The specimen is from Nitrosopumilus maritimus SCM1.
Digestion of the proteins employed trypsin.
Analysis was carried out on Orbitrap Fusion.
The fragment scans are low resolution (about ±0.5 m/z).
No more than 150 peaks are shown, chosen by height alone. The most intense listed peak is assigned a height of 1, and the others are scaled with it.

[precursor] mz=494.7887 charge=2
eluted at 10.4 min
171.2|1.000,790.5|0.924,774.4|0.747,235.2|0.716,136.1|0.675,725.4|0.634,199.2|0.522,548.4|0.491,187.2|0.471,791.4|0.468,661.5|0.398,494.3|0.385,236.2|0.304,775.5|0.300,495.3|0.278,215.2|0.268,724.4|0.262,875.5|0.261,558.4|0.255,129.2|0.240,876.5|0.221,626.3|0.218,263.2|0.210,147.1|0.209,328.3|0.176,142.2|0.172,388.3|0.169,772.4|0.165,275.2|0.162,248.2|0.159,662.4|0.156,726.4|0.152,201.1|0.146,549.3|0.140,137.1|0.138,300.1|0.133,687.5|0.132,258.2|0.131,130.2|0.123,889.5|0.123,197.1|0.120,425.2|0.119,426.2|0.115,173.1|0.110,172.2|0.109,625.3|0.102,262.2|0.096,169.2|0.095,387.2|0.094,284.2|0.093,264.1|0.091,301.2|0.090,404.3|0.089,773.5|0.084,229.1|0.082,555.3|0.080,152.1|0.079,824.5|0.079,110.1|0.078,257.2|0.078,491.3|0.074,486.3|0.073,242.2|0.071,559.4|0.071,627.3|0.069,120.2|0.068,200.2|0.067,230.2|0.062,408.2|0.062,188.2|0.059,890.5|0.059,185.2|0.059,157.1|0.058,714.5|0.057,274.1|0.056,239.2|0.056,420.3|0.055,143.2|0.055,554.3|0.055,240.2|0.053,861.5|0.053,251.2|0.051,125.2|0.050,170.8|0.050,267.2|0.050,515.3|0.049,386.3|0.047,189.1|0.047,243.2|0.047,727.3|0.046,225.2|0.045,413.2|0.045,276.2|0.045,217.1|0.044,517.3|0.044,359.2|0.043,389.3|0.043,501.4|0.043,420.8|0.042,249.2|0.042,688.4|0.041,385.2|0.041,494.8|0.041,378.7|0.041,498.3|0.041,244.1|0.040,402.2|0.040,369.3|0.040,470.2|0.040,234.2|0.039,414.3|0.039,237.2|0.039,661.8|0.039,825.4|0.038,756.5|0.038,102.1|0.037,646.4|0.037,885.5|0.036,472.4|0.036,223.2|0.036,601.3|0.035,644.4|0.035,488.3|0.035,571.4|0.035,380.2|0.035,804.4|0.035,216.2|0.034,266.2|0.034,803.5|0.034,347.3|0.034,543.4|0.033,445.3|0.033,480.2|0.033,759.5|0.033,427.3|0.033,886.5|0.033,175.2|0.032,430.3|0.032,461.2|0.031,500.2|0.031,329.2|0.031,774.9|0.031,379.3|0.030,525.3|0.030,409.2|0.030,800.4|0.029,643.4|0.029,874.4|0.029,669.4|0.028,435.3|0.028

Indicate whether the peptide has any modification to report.
Negative.

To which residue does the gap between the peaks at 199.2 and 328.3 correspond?
Gap 129.1: glutamate (E), residue mass 129.0.

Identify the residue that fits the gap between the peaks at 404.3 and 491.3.
The gap equals 87.0 and corresponds to serine (S), which has a residue mass of 87.0.

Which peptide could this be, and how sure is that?
VVEIGSGVTK (0.99)

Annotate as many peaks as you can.
129.2  y(1)-H2O
147.1  y(1)
171.2  a(2)
199.2  b(2)
248.2  y(2)
328.3  b(3)
347.3  y(3)
386.3  y(4)-H2O
404.3  y(4)
491.3  y(5)
498.3  b(5)
548.4  y(6)
549.3  y(6) 13C
643.4  y(7)-H2O
644.4  y(7)-NH3
661.5  y(7)
772.4  y(8)-H2O
790.5  y(8)
791.4  y(8) 13C
824.5  b(9)-H2O
825.4  b(9)-H2O 13C
889.5  y(9)
890.5  y(9) 13C

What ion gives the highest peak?
The peak at m/z 171.2 is assigned to a(2), which represents the first 2 residues (VV), charge 1+, minus CO.